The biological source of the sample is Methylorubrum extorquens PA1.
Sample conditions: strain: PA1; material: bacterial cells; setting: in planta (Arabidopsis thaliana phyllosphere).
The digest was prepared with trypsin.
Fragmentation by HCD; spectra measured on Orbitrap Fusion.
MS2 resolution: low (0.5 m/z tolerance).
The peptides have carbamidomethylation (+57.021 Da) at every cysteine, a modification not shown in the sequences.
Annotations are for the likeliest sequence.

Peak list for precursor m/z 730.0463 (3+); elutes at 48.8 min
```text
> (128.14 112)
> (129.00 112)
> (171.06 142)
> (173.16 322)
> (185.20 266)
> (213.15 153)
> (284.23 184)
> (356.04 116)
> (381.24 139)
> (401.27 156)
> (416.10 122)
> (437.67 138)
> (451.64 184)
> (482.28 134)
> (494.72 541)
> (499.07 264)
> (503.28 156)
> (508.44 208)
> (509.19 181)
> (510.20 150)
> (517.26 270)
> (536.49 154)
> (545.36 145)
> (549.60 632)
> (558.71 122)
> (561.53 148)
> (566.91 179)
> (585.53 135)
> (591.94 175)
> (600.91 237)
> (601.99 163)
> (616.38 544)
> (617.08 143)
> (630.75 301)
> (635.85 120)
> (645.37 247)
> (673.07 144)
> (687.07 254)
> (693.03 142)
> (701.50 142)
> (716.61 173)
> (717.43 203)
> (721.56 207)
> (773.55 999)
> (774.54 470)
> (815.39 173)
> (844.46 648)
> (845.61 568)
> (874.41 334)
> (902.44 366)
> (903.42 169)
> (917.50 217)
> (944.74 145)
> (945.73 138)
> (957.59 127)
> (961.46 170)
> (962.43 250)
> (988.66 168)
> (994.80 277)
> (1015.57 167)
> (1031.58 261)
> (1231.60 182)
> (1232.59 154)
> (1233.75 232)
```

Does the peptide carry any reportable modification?
No modifications to list.

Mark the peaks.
{"517.26": "y5", "645.37": "y6", "773.55": "y8", "844.46": "y9", "957.59": "y10", "994.80": "y20^2", "902.44": "b9", "451.64": "b9^2", "1015.57": "b10", "508.44": "b10^2", "558.71": "b11^2", "1231.60": "b12", "616.38": "b12^2", "673.07": "b13^2", "173.16": "a2", "874.41": "a9", "774.54": "y8 13C", "903.42": "b9 13C", "1232.59": "b12 13C"}

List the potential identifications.
#1 VTSGNRSEALTDLAGAQGIEAK (99%)

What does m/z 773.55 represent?
m/z: 773.55 | Ion: y8 | Description: the last 8 residues (GAQGIEAK), charge 1+